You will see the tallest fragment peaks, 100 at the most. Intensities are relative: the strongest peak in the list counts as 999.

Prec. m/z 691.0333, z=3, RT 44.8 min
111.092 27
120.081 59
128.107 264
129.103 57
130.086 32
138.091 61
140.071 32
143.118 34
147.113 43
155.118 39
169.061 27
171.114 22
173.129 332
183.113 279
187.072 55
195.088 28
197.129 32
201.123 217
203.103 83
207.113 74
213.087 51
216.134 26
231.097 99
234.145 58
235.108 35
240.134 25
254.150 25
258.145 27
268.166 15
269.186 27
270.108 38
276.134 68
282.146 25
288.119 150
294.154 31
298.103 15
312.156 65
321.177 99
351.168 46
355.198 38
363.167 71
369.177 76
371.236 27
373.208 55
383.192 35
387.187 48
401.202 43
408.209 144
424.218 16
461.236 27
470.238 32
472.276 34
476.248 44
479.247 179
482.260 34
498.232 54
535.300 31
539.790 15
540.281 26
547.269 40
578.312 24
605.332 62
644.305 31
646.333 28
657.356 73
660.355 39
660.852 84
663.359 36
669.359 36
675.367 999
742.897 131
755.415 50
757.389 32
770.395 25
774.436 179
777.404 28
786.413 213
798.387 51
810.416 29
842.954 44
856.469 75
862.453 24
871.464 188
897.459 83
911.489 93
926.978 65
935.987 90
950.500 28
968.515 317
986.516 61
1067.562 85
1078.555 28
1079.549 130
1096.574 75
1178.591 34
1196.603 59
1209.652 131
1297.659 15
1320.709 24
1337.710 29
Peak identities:
* 120.081 = immonium F
* 129.103 = y1-H2O
* 130.086 = y1-NH3
* 143.118 = int(GL-CO)
* 147.113 = y1
* 169.061 = int(EG-H2O)
* 171.114 = int(GL)
* 173.129 = a2
* 183.113 = b2-H2O
* 187.072 = int(EG)
* 195.088 = int(GH)
* 197.129 = int(VP)
* 201.123 = b2
* 203.103 = int(TE-CO)
* 207.113 = int(SF-CO)
* 213.087 = int(TE-H2O)
* 216.134 = y2-H2O
* 231.097 = int(TE)
* 234.145 = y2
* 235.108 = int(SF)
* 240.134 = int(GLS-H2O)
* 258.145 = int(GLS)
* 268.166 = int(PVA)
* 270.108 = int(TEG-H2O)
* 276.134 = int(FQ)
* 288.119 = int(TEG)
* 294.154 = int(GHV)
* 312.156 = b3-H2O
* 321.177 = y3
* 355.198 = int(PVAS)
* 363.167 = int(SFQ)
* 369.177 = b4-H2O
* 387.187 = b4
* 401.202 = int(TEGL)
* 408.209 = y4
* 461.236 = y5-H2O
* 476.248 = y10-NH3 2+
* 479.247 = y5
* 482.260 = b5-H2O
* 539.790 = y11-H2O 2+
* 540.281 = y11-NH3 2+
* 578.312 = y6
* 605.332 = y12 2+
* 657.356 = y7-H2O
* 660.355 = y13-H2O 2+
* 660.852 = y13-NH3 2+
* 669.359 = y13 2+
* 675.367 = y7
* 742.897 = y14 2+
* 774.436 = y8
* 777.404 = y15-H2O 2+
* 786.413 = y15 2+
* 842.954 = y16 2+
* 862.453 = y17-H2O 2+
* 871.464 = y17 2+
* 911.489 = y9
* 926.978 = y18-H2O 2+
* 935.987 = y18 2+
* 950.500 = y10-H2O
* 968.515 = y10
* 986.516 = y19 2+
* 1078.555 = y11-H2O
* 1079.549 = y11-NH3
* 1096.574 = y11
* 1209.652 = y12
* 1297.659 = b12
* 1337.710 = y13
Possible peptides: {"VTEGLSFQLQGHVPVASSSK": "99%"}
Modifications: none
Calculated mass: 2070.0746 Da
Explained intensity: 80%
Cleavages seen: 19 of 19
Protein: Apoptosis facilitator Bcl-2-like protein 14 (BCL2L14, Q9BZR8)
Order not shown by the fragments: none

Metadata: Biological source: Homo sapiens. Fragmented by HCD.